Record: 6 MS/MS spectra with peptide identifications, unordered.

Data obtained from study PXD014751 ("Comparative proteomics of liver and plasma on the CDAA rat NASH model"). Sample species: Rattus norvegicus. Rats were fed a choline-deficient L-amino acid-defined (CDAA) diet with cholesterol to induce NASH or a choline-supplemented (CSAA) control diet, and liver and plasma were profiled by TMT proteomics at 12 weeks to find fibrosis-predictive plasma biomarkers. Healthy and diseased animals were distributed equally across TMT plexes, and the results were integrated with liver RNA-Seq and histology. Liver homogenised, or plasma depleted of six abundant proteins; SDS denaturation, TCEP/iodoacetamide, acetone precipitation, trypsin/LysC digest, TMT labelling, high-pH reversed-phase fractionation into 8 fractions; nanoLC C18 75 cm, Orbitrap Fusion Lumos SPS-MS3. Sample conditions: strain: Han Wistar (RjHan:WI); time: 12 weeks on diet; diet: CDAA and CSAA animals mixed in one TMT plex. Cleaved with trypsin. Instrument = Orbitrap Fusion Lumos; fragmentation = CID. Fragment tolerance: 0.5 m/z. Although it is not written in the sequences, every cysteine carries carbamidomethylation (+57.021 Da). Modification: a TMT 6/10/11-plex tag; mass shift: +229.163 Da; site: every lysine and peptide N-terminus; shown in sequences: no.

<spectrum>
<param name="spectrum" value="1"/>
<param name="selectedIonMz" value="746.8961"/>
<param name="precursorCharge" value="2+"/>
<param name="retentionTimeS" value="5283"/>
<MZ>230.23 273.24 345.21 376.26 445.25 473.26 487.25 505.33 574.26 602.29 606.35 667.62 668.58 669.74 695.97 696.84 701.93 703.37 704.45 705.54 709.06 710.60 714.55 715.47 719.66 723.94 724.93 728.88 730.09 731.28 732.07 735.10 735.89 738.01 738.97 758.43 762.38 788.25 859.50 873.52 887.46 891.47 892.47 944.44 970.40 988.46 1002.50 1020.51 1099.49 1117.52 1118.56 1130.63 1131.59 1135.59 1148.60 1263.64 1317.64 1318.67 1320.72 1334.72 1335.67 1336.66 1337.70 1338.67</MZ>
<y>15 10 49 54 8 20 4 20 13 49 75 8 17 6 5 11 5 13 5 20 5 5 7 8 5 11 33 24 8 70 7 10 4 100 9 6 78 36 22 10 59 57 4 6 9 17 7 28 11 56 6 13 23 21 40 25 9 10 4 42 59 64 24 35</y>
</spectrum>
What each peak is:
ion	m/z
b1	345.21
y1	376.26
a2	445.25
b2	473.26
y2-H2O	487.25
y2	505.33
a3	574.26
b3	602.29
y3	606.35
a4	703.37
y4	705.54
b4	731.28
precursor-H2O++	738.01
y5	762.38
b5	788.25
y6-H2O	873.52
b6	887.46
y6	891.47
y6 isotope	892.47
b7-H2O	970.40
b7	988.46
y7-H2O	1002.50
y7	1020.51
b8-H2O	1099.49
b8	1117.52
b8 isotope	1118.56
y8-H2O	1130.63
y8-NH3	1131.59
y8	1148.60
Peptide: DQEEGVTEK
Conf.: almost certain
Calculated mass: 1491.7822 Da | Intensity explained: 63% | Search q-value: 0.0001

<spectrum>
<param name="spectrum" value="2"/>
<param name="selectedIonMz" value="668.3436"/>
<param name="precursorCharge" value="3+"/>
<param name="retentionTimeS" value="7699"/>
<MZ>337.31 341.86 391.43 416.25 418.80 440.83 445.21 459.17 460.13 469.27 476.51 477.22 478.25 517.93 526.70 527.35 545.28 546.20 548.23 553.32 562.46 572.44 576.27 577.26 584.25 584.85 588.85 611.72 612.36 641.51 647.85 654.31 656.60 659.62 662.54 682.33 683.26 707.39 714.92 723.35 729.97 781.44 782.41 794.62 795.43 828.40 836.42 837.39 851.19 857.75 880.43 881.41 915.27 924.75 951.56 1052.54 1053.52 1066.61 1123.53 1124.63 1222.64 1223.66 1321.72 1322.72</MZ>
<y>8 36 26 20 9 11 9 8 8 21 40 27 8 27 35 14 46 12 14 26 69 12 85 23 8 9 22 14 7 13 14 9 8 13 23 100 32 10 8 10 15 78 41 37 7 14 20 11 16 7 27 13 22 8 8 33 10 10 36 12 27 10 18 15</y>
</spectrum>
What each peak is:
ion	m/z
b4++	337.31
y5++	341.86
y6++	391.43
y3	416.25
y7++	440.83
b2	445.21
y8++	476.51
b7-H2O++	517.93
b7++	526.70
y4	545.28
y4 isotope	546.20
a3	548.23
b8-H2O++	553.32
b8++	562.46
b3	576.27
b3 isotope	577.26
y10++	584.25
b9++	611.72
precursor-H2O+++	662.54
y5	682.33
y5 isotope	683.26
b11++	729.97
y6	781.44
y6 isotope	782.41
b12++	794.62
b5	836.42
b5 isotope	837.39
b13++	851.19
y7	880.43
y7 isotope	881.41
b14++	915.27
y8	951.56
b7	1052.54
b7 isotope	1053.52
y9	1066.61
b8	1123.53
b8 isotope	1124.63
b9	1222.64
b9 isotope	1223.66
b10	1321.72
b10 isotope	1322.72
Peptide: SQMPYTDAVVHEIQR
Conf.: almost certain
Calculated mass: 2002.0145 Da | Intensity explained: 81% | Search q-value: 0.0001

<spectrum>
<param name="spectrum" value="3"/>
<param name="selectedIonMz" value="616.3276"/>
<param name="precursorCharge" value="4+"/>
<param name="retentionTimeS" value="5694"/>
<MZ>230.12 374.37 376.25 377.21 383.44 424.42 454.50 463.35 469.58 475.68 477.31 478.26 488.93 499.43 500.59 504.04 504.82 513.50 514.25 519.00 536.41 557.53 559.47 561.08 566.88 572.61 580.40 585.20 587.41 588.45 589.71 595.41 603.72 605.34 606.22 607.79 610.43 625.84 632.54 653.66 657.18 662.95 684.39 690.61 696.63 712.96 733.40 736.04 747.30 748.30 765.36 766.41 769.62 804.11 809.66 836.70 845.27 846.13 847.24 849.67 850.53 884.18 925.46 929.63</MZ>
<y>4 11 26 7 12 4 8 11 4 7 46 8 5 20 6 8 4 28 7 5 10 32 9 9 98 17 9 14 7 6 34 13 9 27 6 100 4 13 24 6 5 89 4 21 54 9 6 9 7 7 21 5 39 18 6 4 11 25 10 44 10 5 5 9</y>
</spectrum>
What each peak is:
ion	m/z
y1	376.25
y1 isotope	377.21
y4++	383.44
y5++	463.35
y2	477.31
y2 isotope	478.26
b4++	499.43
b9+++	513.50
b10+++	566.88
y3-H2O	587.41
y3	605.34
y3 isotope	606.22
b12+++	662.95
b13+++	696.63
b8++	712.96
y10++	733.40
y4-H2O	747.30
y4	765.36
y4 isotope	766.41
b9++	769.62
b10++	849.67
y5	925.46
b11++	929.63
Peptide: ICKHPESNLCCQTK
Conf.: almost certain
Calculated mass: 2461.2848 Da | Intensity explained: 53% | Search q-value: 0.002

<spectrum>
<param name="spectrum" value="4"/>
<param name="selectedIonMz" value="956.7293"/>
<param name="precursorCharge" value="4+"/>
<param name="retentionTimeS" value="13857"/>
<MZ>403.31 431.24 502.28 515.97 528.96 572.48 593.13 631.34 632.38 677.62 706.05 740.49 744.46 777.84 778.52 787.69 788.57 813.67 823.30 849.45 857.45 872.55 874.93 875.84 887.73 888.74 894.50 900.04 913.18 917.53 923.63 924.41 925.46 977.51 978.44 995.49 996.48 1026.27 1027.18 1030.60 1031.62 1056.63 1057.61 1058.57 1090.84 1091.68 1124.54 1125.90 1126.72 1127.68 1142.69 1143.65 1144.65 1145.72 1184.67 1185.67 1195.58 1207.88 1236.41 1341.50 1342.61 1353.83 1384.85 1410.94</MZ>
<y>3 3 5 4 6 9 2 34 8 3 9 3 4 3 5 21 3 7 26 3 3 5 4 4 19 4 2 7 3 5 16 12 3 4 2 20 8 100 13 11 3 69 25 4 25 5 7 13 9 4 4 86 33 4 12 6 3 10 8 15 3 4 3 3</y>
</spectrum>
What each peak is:
ion	m/z
y10++	528.96
b9++	572.48
b12++	706.05
b13++	787.69
b14++	823.30
y8	872.55
b15++	887.73
y19++	913.18
b7	917.53
y20++	977.51
y21++	1026.27
b8	1030.60
b8 isotope	1031.62
y10	1056.63
y10 isotope	1057.61
y22++	1090.84
y23++	1125.90
b9	1143.65
b9 isotope	1144.65
y12	1184.67
y12 isotope	1185.67
y24++	1207.88
y25++	1236.41
y27++	1341.50
b11	1353.83
b26++	1384.85
b12	1410.94
Peptide: EGSLGDELLPLGYAEPEPQEGASAGAPSPTLDLASR
Conf.: highly likely
Calculated mass: 3822.9002 Da | Intensity explained: 70% | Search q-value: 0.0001

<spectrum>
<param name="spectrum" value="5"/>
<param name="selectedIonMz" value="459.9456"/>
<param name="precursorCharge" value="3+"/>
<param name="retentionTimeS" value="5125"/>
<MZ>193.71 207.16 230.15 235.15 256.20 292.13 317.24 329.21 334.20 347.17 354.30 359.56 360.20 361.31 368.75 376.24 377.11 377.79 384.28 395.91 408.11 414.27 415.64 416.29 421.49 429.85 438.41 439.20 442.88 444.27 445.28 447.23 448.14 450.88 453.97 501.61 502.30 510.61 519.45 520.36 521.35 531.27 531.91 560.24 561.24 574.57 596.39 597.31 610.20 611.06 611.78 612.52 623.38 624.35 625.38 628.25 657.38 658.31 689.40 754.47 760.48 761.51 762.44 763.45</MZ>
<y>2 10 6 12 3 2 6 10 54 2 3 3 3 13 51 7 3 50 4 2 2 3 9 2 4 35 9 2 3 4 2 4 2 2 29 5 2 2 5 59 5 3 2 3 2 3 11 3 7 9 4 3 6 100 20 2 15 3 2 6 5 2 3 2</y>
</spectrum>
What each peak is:
ion	m/z
b1	317.24
y4++	329.21
b5++	361.31
y5-H2O++	368.75
y1	376.24
y5++	377.79
b2	414.27
b6++	429.85
precursor-H2O+++	453.97
y3	520.36
y3 isotope	521.35
a4	596.39
b4	624.35
b4 isotope	625.38
y4	657.38
y4 isotope	658.31
y5	754.47
Peptide: SPPIPHGSK
Conf.: almost certain
Calculated mass: 1376.8182 Da | Intensity explained: 65% | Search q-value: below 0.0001

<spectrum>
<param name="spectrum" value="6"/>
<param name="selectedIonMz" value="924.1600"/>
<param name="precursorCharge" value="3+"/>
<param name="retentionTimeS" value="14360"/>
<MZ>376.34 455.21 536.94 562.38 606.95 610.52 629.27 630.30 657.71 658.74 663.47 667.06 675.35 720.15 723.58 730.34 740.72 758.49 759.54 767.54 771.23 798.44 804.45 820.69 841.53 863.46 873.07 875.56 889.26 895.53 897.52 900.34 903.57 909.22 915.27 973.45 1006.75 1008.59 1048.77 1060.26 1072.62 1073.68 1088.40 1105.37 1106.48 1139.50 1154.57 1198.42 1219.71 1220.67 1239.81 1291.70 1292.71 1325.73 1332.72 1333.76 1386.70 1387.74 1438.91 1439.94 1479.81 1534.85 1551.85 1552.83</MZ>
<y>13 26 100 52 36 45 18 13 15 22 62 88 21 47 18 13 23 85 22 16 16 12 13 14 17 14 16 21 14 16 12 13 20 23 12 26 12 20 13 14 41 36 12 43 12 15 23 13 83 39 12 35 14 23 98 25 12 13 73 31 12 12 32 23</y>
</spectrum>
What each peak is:
ion	m/z
y1	376.34
y3	562.38
b9++	606.95
b10++	663.47
y11++	667.06
y4	675.35
b11++	720.15
y12++	723.58
b5	758.49
b5 isotope	759.54
y5	804.45
y6	875.56
b18++	1048.77
b19++	1105.37
b21++	1198.42
b10	1325.73
y11	1332.72
y11 isotope	1333.76
b11	1438.91
b11 isotope	1439.94
Peptide: ACALLPDLEILPGGDMAEIGEK
Conf.: highly likely
Calculated mass: 2769.4698 Da | Intensity explained: 45% | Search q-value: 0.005